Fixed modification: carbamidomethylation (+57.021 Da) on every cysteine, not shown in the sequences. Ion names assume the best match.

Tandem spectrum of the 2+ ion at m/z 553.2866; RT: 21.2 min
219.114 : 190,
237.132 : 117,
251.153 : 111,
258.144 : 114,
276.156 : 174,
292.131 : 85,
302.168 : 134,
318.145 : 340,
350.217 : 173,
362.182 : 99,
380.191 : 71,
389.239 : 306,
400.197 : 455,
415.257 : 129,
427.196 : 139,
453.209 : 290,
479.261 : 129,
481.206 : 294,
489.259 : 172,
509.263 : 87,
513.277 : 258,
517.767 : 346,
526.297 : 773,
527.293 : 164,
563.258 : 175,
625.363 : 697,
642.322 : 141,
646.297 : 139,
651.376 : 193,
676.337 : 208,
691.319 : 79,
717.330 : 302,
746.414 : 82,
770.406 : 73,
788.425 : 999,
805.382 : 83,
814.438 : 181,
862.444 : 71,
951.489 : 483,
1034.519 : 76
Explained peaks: y2 = 276.156; y3 = 389.239; y8 = 1034.519; y8++ = 517.767; b2 = 219.114; b6 = 717.330; y2-H2O = 258.144; y8-NH3++ = 509.263; b4-NH3 = 427.196
Rank 1: AFQPSWIEK
Certainty: 90%
Other contenders: n/a
Theoretical neutral mass: 1104.5604 Da
Precursor neutral mass: 1104.559 Da
Residues the ladder does not order: Q3-W6, E8-K9

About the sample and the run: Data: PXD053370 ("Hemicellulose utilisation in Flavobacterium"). This sample is of Flavobacterium sp. F52 origin. Digested with trypsin. Analysis was carried out on Orbitrap Fusion.